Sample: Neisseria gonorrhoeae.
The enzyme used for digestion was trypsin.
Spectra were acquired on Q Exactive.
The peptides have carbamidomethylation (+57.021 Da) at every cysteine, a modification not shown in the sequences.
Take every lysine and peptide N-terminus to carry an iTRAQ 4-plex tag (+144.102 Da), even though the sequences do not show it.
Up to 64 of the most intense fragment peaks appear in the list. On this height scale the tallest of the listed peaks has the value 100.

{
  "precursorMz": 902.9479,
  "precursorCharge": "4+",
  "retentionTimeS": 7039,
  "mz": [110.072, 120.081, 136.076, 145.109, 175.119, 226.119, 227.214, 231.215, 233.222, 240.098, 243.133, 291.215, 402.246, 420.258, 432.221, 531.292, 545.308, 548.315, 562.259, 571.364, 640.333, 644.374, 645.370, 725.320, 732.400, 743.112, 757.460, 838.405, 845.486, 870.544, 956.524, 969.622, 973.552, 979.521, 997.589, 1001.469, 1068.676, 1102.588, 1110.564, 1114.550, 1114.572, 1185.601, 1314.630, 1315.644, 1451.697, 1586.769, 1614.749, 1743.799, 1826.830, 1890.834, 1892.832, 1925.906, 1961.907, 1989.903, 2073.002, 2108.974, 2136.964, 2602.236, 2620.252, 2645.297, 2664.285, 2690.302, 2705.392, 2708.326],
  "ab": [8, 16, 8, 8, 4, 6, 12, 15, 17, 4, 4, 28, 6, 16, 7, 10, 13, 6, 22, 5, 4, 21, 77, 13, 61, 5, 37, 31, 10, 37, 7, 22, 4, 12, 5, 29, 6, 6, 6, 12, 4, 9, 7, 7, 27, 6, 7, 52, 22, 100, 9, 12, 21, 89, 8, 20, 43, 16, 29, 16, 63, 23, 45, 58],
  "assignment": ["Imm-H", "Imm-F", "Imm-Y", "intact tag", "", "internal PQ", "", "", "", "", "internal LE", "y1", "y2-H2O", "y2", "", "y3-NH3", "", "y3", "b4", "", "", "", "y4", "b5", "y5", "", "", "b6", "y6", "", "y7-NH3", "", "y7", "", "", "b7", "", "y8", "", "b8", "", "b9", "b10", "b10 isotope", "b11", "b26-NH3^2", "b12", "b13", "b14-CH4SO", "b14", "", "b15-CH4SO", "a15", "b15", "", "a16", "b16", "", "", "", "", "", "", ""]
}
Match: SQSDYLYLAEHYEM[Oxidation]VFISGLEQLSPQEK (prob. 0.99)
Modifications: oxidation on M14
Calculated mass: 3607.7636 Da
Error: -0.3 ppm
Bonds covered: 21 of 27
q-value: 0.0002
Protein match: ATPase (yhcM, A0A1D3IDN9)
Position in protein: 285-312
Precursor neutral mass: 3607.762 Da